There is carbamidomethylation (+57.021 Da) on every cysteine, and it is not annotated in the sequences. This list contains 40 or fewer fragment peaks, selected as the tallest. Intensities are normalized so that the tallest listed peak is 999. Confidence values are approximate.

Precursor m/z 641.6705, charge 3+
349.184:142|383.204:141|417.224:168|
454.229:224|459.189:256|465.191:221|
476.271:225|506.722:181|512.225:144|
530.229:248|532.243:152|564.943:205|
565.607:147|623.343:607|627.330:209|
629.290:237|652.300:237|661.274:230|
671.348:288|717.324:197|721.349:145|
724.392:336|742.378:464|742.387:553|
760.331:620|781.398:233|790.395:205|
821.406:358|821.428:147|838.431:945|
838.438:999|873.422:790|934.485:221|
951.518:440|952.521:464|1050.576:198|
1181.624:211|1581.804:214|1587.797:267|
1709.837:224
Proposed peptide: VIMPTEAMVLNTFESIK
Chance of being right: 99%
Could also be: -
PTMs: none; Intensity explained: 52%; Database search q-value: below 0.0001; Protein: Insulinase family protein (D1632_06190, A0A3M7L9I9); Position in protein: 465-481; Taxon: Chryseobacterium nematophagum; Observed mass: 1921.990 Da; Residues the ladder does not order: V1-M3, P4-E6, E14-K17
Ion assignments:
y7	838.43
b8	873.42
y5	623.34
b7	742.38
y8 M+1	952.52
y8	951.52
y7-NH3	821.41
y6	724.39
b6	671.35
internal-MPTE	459.19
internal-PTEAM	530.23
y14-H2O 2+	781.40
y4	476.27
y8-NH3	934.49
y10	1181.62
y14 2+	790.40
y9	1050.58

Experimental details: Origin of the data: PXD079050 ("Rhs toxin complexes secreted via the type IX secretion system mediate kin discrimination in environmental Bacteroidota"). Organism(s): Chryseobacterium nematophagum. Sample conditions: material: culture supernatant (secreted proteins); time: overnight culture; extract: TCA precipitation. enzyme=trypsin. The spectra were recorded on timsTOF HT.